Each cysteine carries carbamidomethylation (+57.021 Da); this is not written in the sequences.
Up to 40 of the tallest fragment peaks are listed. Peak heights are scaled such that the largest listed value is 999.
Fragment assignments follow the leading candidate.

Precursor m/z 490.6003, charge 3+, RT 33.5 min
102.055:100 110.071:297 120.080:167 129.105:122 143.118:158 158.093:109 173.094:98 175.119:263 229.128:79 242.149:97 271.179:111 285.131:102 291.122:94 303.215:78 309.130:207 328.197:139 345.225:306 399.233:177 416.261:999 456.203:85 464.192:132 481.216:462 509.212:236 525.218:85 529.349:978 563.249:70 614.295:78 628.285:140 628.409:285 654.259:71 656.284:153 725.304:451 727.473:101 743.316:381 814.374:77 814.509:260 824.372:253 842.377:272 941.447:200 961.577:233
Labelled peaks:
  175.119 y1 +R
  345.225 y3 +GL
  416.261 y4 +A
  529.349 y5 +I
  628.409 y6 +V
  727.473 y7 +V
  814.509 y8 +S
  961.577 y9 +F
  509.212 b5
  656.284 b6 +F
  743.316 b7 +S
  842.377 b8 +V
  941.447 b9 +V
  158.093 y1-NH3
  271.179 y2-NH3
  328.197 y3-NH3
  399.233 y4-NH3
  725.304 b7-H2O
  824.372 b8-H2O
  173.094 a2
  481.216 a5
  628.285 a6
  242.149 internal-IAG
  309.130 internal-NGH
  102.055 E immonium
  110.071 H immonium
  120.080 F immonium
Proposed peptide: AENGHFSVVIAGLR, 99%
Chemical formula: C65H104N20O19; Calculated monoisotopic mass: 1468.7787 Da; Bonds covered: 8 of 13; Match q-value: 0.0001; Neutral mass: 1468.779 Da

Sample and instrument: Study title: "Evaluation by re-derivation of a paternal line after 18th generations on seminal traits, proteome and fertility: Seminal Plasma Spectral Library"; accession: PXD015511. Taxonomy: Oryctolagus cuniculus. Experimental condition: strain: paternal line R; material: seminal plasma; extract: 1D SDS-PAGE gel slices, in-gel trypsin digest. The proteins underwent trypsin digestion. The instrument in this experiment was TripleTOF 5600.